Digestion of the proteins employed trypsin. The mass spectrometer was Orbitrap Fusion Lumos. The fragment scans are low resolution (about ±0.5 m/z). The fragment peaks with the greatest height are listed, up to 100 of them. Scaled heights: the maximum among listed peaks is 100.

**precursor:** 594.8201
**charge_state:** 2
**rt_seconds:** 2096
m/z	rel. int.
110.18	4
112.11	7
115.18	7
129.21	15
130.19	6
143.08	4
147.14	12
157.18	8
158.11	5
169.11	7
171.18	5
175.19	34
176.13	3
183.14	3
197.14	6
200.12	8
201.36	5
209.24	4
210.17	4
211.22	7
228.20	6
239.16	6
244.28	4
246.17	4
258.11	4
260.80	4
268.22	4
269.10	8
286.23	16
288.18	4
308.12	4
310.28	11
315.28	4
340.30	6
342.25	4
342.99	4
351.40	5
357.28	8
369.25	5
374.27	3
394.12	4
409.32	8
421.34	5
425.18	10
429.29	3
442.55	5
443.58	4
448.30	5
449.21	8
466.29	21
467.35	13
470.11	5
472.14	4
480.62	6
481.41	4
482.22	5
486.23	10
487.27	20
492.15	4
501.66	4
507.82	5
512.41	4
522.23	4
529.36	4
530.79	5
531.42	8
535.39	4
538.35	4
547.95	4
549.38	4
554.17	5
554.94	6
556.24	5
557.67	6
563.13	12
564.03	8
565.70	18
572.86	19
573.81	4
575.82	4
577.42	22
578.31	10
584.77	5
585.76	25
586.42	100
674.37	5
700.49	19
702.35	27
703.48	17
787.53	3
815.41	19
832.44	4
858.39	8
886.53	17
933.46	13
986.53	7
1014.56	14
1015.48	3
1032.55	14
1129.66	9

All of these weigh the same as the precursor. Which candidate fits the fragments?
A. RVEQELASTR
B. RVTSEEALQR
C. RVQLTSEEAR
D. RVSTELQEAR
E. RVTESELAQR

E, namely RVTESELAQR. b and y ions matched to peaks: 6 for A, 14 for B, 9 for C, 10 for D and 18 for E.

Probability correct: 0.99
Marked peaks:
129.21 a1
157.18 y1-H2O
175.19 y1
228.20 a2
239.16 b2-NH3
286.23 y2-NH3
357.28 b3
374.27 y3
486.23 b4
487.27 y4
556.24 b5-NH3
585.76 precursor-H2O²⁺
674.37 a6
702.35 b6
815.41 b7
832.44 y7
886.53 b8
933.46 y8
986.53 a9
1014.56 b9
1032.55 y9